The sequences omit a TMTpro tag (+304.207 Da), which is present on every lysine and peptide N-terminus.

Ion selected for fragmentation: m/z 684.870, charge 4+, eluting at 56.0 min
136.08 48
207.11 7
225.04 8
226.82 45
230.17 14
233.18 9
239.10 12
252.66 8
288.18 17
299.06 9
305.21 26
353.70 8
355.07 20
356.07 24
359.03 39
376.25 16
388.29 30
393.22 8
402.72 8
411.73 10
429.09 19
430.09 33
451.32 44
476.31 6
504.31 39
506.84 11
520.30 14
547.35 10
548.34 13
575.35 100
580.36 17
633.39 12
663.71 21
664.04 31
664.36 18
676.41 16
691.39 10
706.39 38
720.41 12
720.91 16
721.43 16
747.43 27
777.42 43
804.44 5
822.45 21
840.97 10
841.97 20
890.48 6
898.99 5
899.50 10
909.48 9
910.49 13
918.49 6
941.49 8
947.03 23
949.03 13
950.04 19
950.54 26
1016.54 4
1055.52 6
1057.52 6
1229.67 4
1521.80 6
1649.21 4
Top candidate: AQAMAYDQIDKSPEEK
Assignment confidence: 0.99
Modified residues: only the fixed ones; Molecular formula: C101[13C]21H197N23[15N]6O38S; Calculated monoisotopic mass: 2735.4622 Da; Matched intensity: 38%; Bonds covered: 10 of 15; Protein's organism: Bdellovibrio bacteriovorus
Identified fragments: {"451.32": "y1", "580.36": "y2", "720.91": "y7^2+", "898.99": "y10^2+", "376.25": "b1", "504.31": "b2", "575.35": "b3", "706.39": "b4", "777.42": "b5", "1055.52": "b7", "691.39": "y3-H2O", "890.48": "y10-NH3^2+", "476.31": "a2", "547.35": "a3", "136.08": "imm(Y)", "305.21": "intact tag", "899.50": "y10^2+ isotope"}

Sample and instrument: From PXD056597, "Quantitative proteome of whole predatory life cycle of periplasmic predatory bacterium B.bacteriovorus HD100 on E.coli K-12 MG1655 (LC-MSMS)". The sample was taken from Bdellovibrio bacteriovorus HD100. The sample: strain: HD100 and K-12 MG1655; material: cell pellet; genotype: wild type; medium: Ca/HEPES buffer. The protease here was trypsin. Instrument of acquisition: Orbitrap Fusion Lumos.